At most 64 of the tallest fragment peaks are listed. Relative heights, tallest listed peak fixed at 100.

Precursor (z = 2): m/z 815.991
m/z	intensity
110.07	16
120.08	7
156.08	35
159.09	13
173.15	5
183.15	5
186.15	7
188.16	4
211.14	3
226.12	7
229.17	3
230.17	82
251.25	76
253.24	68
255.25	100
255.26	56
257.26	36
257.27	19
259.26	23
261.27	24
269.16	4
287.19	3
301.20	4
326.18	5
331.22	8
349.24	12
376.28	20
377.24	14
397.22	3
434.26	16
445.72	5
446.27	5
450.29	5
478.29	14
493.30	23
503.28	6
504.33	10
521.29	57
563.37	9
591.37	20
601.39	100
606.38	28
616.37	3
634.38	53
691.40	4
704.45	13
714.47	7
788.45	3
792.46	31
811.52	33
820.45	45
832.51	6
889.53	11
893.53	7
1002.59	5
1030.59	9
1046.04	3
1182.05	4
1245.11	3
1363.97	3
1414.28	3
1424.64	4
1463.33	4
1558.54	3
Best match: (tmt)-FGSLWPLPQK(tmt)
Match probability: 99%
Alternative assignments: -
Elemental formula: C74[13C]8H125N15[15N]2O17
Calculated mass: 1629.9648 Da
Share of listed intensity explained: 47%
Residues whose order the peaks leave open: none
Annotation: immonium F (120.08), immonium W (159.09), whole tag (230.17), a1 (349.24), y1 (376.28), b1 (377.24), int(LWP) (397.22), b2 (434.26), a3 (493.30), b3-H2O (503.28), y2 (504.33), b3 (521.29), y3 (601.39), a4 (606.38), b4-H2O (616.37), b4 (634.38), y4 (714.47), a5 (792.46), y5 (811.52), b5 (820.45), a7 (1002.59), b7 (1030.59)

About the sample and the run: Sampled organism(s): Cyprinodon variegatus. Conditions of this sample: run type: fraction series; material: liver; sex: male; TMT mix: 5 ethinyl estradiol 100 ng/L pools and 5 solvent control (DMSO) pools; time: 7 days exposure. The enzyme used for digestion was trypsin. The instrument in this experiment was LTQ Orbitrap Elite.